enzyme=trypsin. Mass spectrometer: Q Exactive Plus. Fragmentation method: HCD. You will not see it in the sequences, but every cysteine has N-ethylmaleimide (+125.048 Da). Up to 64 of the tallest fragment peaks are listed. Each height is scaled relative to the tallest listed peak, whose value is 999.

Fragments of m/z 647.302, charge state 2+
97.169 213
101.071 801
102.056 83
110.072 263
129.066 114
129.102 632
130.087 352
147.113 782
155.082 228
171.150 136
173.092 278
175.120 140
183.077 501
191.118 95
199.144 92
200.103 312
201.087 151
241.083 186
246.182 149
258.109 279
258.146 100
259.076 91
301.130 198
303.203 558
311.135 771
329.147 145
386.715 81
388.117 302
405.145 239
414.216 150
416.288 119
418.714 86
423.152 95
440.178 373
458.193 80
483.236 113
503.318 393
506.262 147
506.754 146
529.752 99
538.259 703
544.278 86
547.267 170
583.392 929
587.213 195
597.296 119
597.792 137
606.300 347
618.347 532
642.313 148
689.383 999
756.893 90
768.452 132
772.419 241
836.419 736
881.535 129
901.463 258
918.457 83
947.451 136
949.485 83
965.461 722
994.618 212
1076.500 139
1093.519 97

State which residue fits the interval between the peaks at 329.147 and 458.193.
Peak-to-peak difference 129.046; matches glutamate (E), residue mass 129.043.

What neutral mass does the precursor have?
Using (m/z − 1.00728) × 2, the mass is 1292.589 Da.

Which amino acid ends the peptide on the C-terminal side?
The residue is lysine (K).

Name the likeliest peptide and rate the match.
#1 EAQEM[+15.9949]ADSLGVK (prob. 0.99)

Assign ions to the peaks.
y7 (689.383) | imm(Q) (101.071) | y1 (147.113) | b3-H2O (311.135) | y8 (836.419) | y9 (965.461) | y10-H2O^2 (538.259) | y1-H2O (129.102) | y3 (303.203) | y6 (618.347) | b2-H2O (183.077) | y5 (503.318) | b4-H2O (440.178) | y1-NH3 (130.087) | internal AQ (200.103) | internal QE (258.109) | a2 (173.092) | y9-CH4SO (901.463) | y8-CH4SO (772.419) | internal QEM[+15.9949] (405.145) | b5-H2O (587.213) | y10^2 (547.267) | b2 (201.087) | y2 (246.182) | b3 (329.147) | y10-NH3 (1076.500) | y9-H2O (947.451) | y4 (416.288) | y9^2 (483.236) | internal SLG (258.146) | y10 (1093.519) | y8^2 (418.714) | a1 (102.056) | y8-CH4SO^2 (386.715) | b4 (458.193)